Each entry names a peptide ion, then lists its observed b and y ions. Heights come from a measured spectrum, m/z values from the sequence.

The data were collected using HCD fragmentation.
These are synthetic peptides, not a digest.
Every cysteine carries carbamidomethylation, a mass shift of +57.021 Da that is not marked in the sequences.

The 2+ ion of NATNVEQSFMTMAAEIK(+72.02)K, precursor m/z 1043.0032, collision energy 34
147.113	70	y1
186.087	45	b2
287.135	29	b3
347.229	100	y2
401.178	28	b4
460.313	31	y3
500.246	43	b5
589.356	35	y4
660.393	41	y5
731.430	46	y6
862.470	16	y7
963.518	39	y8
1094.558	45	y9
1241.627	24	y10
1328.659	35	y11
1456.717	22	y12
1585.760	37	y13

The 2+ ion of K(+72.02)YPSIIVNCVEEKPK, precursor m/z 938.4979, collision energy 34
147.113	57	y1
244.166	100	y2
364.187	68	b2
501.303	29	y4

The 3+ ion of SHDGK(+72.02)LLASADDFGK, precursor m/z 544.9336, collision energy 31
147.113	100	y1
204.134	14	y2
225.098	13	b2
299.135	24	b5++
340.125	9	b3
351.203	31	y3
355.677	36	b6++
370.167	1	y7++
397.147	2	b4
405.685	1	y8++
412.219	9	b7++
447.738	5	b8++
466.230	10	y4
491.254	2	b9++
581.257	22	y5
597.263	59	b5
652.294	29	y6
710.347	61	b6
715.333	5	b13++
739.326	56	y7
810.363	42	y8
823.431	13	b7
894.468	1	b8
923.447	9	y9
1036.531	1	y10

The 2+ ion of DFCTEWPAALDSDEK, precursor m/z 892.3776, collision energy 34
147.113	14	y1
263.103	24	b2
276.155	10	y2
391.182	4	y3
423.133	13	b3
478.214	21	y4
593.241	19	y5
706.325	18	y6
777.362	19	y7
839.303	4	b6
848.400	8	y8
945.452	100	y9
1131.532	27	y10
1260.574	6	y11
1361.622	4	y12

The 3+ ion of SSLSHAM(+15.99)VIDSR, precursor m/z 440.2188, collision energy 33
175.071	13	b2
175.119	11	y1
245.635	1	y4++
256.627	1	b5++
262.151	100	y2
288.155	1	b3
292.145	1	b6++
365.663	1	b7++
375.187	1	b4
377.178	16	y3
472.735	14	y8++
490.262	11	y4
512.246	1	b5
516.251	12	y9++
572.793	5	y10++
583.283	3	b6
589.330	12	y5
616.309	3	y11++
730.319	5	b7
736.366	8	y6
807.403	18	y7
829.387	1	b8
944.462	2	y8
1031.494	1	y9

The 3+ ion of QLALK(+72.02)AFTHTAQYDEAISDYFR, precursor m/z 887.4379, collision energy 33
175.119	57	y1
242.150	55	b2
313.187	60	b3
322.187	11	y2
344.158	6	y5++
426.271	16	b4
485.251	73	y3
600.278	19	y4
627.846	5	b11++
687.310	100	y5
800.394	53	y6
858.387	23	y14++
871.431	59	y7
895.441	6	b15++
908.910	7	y15++
982.445	23	y16++
1000.473	76	y8
1017.963	17	y17++
1115.500	79	y9
1118.021	25	y18++
1174.563	21	y19++
1210.082	43	y20++
1278.564	64	y10
1406.622	42	y11
1477.659	61	y12
1578.707	49	y13
1715.766	15	y14
1816.814	7	y15
1963.882	6	y16

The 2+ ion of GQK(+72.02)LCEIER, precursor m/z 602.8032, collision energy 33
175.119	61	y1
186.087	45	b2
304.162	33	y2
386.203	100	b3
417.246	24	y3
499.287	4	b4
546.288	37	y4
1019.519	9	y7

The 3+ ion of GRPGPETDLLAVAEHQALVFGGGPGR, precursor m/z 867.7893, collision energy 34
175.119	27	y1
214.130	17	b2
233.132	14	b5++
329.193	4	y3
386.215	7	y4
443.236	4	y5
462.233	12	b9++
500.258	28	y6
518.775	25	b10++
554.293	29	b11++
594.299	6	b6
598.320	20	y12++
603.828	7	b12++
639.346	5	b13++
647.326	53	y7
746.394	48	y8
772.397	17	b15++
810.374	32	b8
836.426	35	b16++
859.478	54	y9
871.945	41	b17++
923.458	22	b9
928.487	11	b18++
930.516	100	y10
978.021	10	b19++
1036.542	14	b10
1058.574	75	y11
1107.579	36	b11
1108.577	27	b22++
1194.619	5	y24++
1195.633	40	y12
1277.685	24	b13
1324.676	14	y13
1395.713	18	y14
1406.727	66	b14
1494.781	8	y15
1543.786	6	b15
1565.818	5	y16

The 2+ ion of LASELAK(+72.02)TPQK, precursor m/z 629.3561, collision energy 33
147.113	25	y1
185.128	45	b2
272.160	46	b3
275.171	5	y2
372.224	99	y3
372.716	3	y6++
401.203	16	b4
429.258	9	y7++
473.272	42	y4
514.287	4	b5
673.388	53	y5
744.425	100	y6
857.509	60	y7
986.552	43	y8
1073.584	53	y9
1144.621	18	y10

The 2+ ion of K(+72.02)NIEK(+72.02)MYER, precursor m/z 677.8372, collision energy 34
175.119	35	y1
304.162	11	y2
315.166	69	b2
428.250	23	b3
467.225	21	y3
557.293	5	b4
598.265	34	y4
757.409	1	b5
798.381	57	y5
927.424	100	y6
1040.508	92	y7
1154.551	62	y8

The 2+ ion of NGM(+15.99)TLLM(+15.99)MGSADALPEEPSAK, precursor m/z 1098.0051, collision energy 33
147.113	4	y1
218.150	5	y2
305.182	3	y3
402.235	52	y4
531.277	13	y5
660.320	5	y6
757.373	100	y7
870.457	10	y8
941.494	12	y9
1056.521	9	y10
1127.558	6	y11
1214.590	8	y12
1271.611	19	y13
1402.652	17	y14
1549.687	8	y15
1662.771	7	y16

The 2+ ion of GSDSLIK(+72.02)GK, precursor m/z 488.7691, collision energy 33
145.061	23	b2
147.113	7	y1
204.134	37	y2
259.171	1	y4++
260.088	6	b3
315.713	2	y5++
347.120	10	b4
404.250	100	y3
460.204	6	b5
517.334	97	y4
573.288	1	b6
630.419	35	y5
717.451	42	y6
773.404	1	b7
832.477	30	y7